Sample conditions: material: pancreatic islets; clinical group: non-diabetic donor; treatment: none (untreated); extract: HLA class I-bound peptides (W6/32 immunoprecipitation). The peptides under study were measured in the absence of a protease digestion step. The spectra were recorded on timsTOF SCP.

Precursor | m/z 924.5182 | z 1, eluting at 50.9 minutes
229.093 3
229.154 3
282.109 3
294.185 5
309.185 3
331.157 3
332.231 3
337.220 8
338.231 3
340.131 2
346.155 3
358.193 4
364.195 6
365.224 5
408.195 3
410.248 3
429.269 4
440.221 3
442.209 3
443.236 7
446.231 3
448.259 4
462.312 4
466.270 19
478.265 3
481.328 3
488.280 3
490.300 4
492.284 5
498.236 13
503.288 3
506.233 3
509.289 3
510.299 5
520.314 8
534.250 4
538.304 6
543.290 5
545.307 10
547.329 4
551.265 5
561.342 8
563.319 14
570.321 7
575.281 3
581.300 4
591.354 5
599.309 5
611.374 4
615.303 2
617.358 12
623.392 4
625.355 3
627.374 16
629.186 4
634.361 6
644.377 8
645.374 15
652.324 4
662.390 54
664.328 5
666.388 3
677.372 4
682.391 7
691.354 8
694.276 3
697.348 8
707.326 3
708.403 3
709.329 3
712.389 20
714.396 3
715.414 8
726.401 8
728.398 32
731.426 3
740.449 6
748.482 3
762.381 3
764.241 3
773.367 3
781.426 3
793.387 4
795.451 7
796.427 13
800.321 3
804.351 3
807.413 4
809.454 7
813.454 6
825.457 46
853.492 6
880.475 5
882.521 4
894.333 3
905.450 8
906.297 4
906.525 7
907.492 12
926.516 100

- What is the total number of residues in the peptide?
  9 residues long.

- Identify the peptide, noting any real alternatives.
  VPPPVATPF
Estimated confidence: 99%
Competing matches: n/a

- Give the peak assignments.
  - b3, 294.185
- y3, 364.195
- int PPVA, 365.224
- a5, 462.312
- int PPVAT, 466.270
- b5, 490.300
- b6, 561.342
- int PPPVAT, 563.319
- b7-H2O, 644.377
- b7, 662.390
- y7, 728.398
- y8, 825.457
- precursor-H2O, 906.525
- precursor-NH3, 907.492